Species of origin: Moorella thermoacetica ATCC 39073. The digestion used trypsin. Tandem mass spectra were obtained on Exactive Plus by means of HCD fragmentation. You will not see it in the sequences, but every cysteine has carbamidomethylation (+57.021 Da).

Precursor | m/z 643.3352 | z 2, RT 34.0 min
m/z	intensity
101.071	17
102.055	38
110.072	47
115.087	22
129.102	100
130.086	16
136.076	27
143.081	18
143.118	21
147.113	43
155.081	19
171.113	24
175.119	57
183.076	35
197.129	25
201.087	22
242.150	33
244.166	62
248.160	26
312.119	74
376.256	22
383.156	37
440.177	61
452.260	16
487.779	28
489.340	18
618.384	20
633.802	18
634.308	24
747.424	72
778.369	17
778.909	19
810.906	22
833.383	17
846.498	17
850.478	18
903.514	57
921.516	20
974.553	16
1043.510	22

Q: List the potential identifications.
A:
- (pyro)-QAEAGVEELKTK (99%)

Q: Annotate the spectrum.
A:
- 101.071: immonium Q
- 102.055: immonium E
- 129.102: y1-H2O
- 130.086: y1-NH3
- 147.113: y1
- 155.081: a2
- 183.076: b2
- 201.087: internal-AE
- 248.160: y2
- 312.119: b3
- 376.256: y3
- 383.156: b4
- 440.177: b5
- 452.260: y8^2
- 487.779: y9^2
- 489.340: y4
- 618.384: y5
- 747.424: y6
- 846.498: y7
- 903.514: y8
- 974.553: y9

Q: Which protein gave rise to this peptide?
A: Cell division protein FtsZ (ftsZ, Q2RK72), residues 147 to 158 (not unique: other genes encoding it, 1).